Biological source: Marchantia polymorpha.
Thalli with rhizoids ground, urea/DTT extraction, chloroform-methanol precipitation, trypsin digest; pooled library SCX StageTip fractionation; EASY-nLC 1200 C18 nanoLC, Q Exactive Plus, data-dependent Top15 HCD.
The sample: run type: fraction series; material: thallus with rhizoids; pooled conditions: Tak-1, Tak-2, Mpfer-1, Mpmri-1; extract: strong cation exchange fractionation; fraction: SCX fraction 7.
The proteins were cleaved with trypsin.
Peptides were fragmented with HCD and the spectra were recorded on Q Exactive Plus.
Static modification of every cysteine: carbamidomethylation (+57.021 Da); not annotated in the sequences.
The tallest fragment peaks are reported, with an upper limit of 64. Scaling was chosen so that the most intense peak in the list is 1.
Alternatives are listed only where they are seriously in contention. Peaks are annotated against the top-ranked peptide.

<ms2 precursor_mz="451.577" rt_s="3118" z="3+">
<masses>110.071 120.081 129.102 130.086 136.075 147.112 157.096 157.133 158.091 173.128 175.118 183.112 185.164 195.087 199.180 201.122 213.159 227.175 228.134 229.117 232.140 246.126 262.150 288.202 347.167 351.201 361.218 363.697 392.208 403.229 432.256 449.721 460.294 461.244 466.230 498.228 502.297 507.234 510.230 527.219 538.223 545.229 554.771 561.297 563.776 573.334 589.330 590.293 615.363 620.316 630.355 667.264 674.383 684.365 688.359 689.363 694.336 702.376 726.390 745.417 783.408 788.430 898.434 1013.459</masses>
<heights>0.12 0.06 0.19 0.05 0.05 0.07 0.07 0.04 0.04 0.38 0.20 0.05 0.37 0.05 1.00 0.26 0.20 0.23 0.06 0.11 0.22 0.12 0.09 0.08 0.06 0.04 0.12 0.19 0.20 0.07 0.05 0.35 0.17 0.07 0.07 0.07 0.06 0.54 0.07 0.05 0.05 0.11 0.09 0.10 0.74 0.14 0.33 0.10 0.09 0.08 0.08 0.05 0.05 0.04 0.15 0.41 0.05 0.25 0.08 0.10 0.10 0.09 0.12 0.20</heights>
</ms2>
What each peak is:
| m/z | ion |
|---|---|
| 110.071 | immonium H |
| 158.091 | y1-NH3 |
| 175.118 | y1 |
| 195.087 | internal-GH |
| 199.180 | a2 |
| 201.122 | internal-ID-CO |
| 227.175 | b2 |
| 229.117 | internal-ID |
| 262.150 | y2 |
| 361.218 | y3 |
| 363.697 | y6++ |
| 392.208 | y7++ |
| 449.721 | y8++ |
| 498.228 | y9-H2O++ |
| 507.234 | y9++ |
| 554.771 | y10-H2O++ |
| 563.776 | y10++ |
| 589.330 | y5 |
| 620.316 | y11++ |
| 726.390 | y6 |
| 783.408 | y7 |
| 898.434 | y8 |
| 1013.459 | y9 |
Peptide: LIIDDGHEVVSR 0.99
Elemental formula: C58H97N17O20; Monoisotopic mass: 1351.7096 Da; Explained intensity: 54%; Cleavages seen: 10 of 11; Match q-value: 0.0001; Order not shown by the fragments: E8-V9
Likely also present: GVALESLGR, 2+, precursor 451.26. Ions: b2 157.096, b3 228.134, y2 232.140, y4 432.256, y5 561.297, y6 674.383, y7 745.417